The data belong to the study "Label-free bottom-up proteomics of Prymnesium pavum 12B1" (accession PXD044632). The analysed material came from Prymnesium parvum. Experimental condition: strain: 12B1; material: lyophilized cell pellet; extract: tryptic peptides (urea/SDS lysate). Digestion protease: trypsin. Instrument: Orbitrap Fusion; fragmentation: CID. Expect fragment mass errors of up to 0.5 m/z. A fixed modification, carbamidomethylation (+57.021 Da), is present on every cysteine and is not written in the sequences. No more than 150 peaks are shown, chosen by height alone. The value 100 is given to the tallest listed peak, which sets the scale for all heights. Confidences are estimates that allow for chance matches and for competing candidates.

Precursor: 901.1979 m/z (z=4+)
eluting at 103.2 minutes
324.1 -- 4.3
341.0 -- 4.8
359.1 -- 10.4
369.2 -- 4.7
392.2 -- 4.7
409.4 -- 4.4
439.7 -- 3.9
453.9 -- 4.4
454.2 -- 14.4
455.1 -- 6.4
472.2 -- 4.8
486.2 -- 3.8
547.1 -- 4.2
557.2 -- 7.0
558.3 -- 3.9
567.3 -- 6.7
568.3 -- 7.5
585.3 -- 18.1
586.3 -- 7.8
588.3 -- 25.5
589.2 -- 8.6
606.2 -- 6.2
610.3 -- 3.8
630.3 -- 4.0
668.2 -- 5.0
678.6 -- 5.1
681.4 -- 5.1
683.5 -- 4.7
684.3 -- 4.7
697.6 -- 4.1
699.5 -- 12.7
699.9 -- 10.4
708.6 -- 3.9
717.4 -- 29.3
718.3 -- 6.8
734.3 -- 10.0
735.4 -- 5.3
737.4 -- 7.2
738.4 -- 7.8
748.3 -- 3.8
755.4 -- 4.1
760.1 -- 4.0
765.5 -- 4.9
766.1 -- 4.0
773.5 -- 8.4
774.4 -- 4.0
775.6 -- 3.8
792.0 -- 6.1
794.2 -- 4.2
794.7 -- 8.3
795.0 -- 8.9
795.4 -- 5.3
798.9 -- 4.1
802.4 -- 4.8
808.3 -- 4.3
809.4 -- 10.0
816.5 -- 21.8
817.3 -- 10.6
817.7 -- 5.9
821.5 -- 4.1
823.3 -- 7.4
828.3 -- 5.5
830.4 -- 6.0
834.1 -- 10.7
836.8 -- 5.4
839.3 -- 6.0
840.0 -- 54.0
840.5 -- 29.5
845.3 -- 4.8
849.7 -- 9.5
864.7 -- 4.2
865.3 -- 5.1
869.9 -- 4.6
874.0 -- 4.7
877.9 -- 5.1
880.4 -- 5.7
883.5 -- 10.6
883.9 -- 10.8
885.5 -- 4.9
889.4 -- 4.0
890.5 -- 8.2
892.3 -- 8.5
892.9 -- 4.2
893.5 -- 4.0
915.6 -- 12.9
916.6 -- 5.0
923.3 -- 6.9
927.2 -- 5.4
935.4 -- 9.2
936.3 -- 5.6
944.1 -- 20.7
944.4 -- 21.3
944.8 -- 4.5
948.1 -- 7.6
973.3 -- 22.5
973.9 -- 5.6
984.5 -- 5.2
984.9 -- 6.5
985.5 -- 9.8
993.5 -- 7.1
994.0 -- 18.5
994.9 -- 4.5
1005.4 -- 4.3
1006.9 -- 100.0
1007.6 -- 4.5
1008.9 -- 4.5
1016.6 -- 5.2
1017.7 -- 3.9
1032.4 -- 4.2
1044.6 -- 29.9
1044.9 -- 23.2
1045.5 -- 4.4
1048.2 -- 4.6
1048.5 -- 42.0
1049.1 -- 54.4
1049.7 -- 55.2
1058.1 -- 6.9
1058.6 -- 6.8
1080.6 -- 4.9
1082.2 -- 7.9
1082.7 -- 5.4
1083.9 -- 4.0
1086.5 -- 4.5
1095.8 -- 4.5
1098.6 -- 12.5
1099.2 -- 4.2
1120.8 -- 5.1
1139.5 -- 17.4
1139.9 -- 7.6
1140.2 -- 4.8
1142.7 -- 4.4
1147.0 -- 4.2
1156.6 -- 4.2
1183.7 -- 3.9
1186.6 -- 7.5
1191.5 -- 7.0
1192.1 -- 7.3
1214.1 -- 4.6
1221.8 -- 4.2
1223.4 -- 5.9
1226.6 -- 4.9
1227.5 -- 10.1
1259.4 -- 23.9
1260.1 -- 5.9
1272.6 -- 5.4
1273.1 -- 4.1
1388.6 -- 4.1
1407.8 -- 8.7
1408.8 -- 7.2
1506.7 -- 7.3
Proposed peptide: SVGDLITSGDIYGEVPENNIITHQIMAKPGTM(+15.99)GK
Estimated confidence: good
Other candidates: none found
Elemental formula: C155H253N41O53S2
Calculated mass: 3600.7804 Da
Precursor error: -5.0 ppm
Intensity explained: 29%
Backbone bonds with an ion: 14 of 33
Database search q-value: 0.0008
Source protein: H(+)-transporting two-sector ATPase (AB1Y20_014614, A0AB34IDL3)
Precursor neutral mass: 3600.762 Da
Assigned peaks: b4 at 359.1, b5-H2O at 454.2, b5 at 472.2, b6 at 585.3, b6 isotope at 586.3, y6-H2O at 588.3, y6-H2O isotope at 589.2, y6 at 606.2, y7 at 734.3, y7 isotope at 735.4, b8 at 773.5, b8 isotope at 774.4, y22^3+ at 794.7, b9 at 830.4, y17^2+ at 935.4, y26^3+ at 944.1, y28^3+ at 1006.9, y19^2+ at 1048.5, y10 at 1049.7, b11 at 1058.6, y32^3+ at 1139.5, b14 at 1407.8, b14 isotope at 1408.8, b15 at 1506.7